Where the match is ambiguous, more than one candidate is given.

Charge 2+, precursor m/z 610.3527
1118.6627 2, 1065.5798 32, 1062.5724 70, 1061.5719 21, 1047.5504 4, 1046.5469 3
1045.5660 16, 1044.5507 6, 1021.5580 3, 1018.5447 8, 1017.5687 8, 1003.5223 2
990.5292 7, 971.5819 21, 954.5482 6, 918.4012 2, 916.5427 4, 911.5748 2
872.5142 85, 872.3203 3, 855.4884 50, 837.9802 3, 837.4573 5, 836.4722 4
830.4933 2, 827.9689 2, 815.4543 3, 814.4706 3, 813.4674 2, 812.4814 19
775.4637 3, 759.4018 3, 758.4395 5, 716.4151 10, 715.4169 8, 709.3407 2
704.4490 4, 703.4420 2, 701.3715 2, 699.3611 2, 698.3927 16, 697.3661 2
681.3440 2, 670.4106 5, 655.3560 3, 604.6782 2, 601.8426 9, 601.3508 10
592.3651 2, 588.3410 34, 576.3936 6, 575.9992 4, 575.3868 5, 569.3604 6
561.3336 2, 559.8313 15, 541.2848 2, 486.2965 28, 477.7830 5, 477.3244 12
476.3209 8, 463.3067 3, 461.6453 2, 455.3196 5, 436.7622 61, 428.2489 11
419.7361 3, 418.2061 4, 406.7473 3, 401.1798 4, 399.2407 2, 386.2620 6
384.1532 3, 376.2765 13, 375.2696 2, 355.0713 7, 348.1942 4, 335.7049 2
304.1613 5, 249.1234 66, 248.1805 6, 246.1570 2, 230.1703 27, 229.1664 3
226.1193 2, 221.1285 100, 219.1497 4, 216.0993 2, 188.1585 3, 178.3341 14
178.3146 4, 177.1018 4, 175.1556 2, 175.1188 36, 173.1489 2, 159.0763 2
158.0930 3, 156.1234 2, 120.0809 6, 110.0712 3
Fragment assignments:
Imm-F	120.08
y1-NH3	158.09
y1	175.12
a2	221.13
intact tag	230.17
b2	249.12
y2	304.16
b3	348.19
y3-NH3	401.18
y3	418.21
y5-NH3(2+)	428.25
y5(2+)	436.76
internal PK(tmt)	455.32
y6-NH3(2+)	477.78
y6(2+)	486.30
y7(2+)	559.83
internal PK(tmt)N	569.36
parent-H2O(2+)	601.35
parent-NH3(2+)	601.84
y4-NH3	758.44
y4	775.46
y5-NH3	855.49
y5	872.51
b6	916.54
y6-NH3	954.55
y6	971.58
y7	1118.66
Shortlist:
#1 TFVPK(tmt)NER (0.99)
Mods: a TMT 6/10/11-plex tag on K5; Bond coverage: 7 of 7; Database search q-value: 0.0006; Species: Homo sapiens; Neutral mass: 1218.691 Da

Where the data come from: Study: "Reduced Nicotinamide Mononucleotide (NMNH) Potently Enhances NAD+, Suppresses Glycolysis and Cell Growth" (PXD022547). Sample organism: Homo sapiens. Sample details: material: cultured cells. Protein digestion was performed with trypsin. Instrument used: Orbitrap Fusion Lumos. Fragmentation used: HCD.